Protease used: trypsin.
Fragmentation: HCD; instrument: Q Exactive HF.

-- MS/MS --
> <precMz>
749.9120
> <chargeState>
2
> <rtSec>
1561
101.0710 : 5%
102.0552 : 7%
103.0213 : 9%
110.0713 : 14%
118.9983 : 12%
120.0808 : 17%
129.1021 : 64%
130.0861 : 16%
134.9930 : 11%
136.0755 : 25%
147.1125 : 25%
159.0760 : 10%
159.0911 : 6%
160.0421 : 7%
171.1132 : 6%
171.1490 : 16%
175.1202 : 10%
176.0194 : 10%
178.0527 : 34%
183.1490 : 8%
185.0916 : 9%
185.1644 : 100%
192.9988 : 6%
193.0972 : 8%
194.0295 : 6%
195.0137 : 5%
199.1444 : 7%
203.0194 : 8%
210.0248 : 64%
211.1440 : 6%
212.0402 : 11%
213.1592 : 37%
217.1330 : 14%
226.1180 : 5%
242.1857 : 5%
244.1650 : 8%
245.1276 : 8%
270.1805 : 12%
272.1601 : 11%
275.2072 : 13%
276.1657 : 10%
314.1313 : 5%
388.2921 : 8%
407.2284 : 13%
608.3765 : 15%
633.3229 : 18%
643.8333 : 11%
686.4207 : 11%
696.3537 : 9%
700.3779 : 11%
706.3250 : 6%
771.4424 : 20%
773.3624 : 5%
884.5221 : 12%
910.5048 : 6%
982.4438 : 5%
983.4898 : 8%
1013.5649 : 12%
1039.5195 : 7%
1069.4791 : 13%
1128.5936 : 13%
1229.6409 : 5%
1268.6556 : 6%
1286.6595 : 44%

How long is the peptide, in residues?
It contains 13 residues.

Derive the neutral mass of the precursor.
In daltons, 1497.809, from (m/z − 1.00728) × 2.

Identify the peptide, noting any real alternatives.
VLGTDELYGYLKK
Estimated probability: 0.99
Close rivals: none

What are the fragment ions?
m/z 102.0552: Imm-E
m/z 129.1021: y(1)-H2O
m/z 130.0861: y(1)-NH3
m/z 136.0755: Imm-Y
m/z 147.1125: y(1)
m/z 159.0760: internal-GT
m/z 171.1132: internal-LG
m/z 185.1644: a(2)
m/z 213.1592: b(2)
m/z 242.1857: a(3)
m/z 270.1805: b(3)
m/z 272.1601: internal-LGT
m/z 275.2072: y(2)
m/z 388.2921: y(3)
m/z 608.3765: y(5)
m/z 643.8333: y(11)++
m/z 700.3779: y(12)++
m/z 771.4424: y(6)
m/z 884.5221: y(7)
m/z 1013.5649: y(8)
m/z 1128.5936: y(9)
m/z 1229.6409: y(10)
m/z 1268.6556: y(11)-H2O
m/z 1286.6595: y(11)

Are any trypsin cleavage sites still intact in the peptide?
1 (after K12).

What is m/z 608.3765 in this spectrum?
m/z 608.3765 is y(5): the last 5 residues (GYLKK), charge 1+.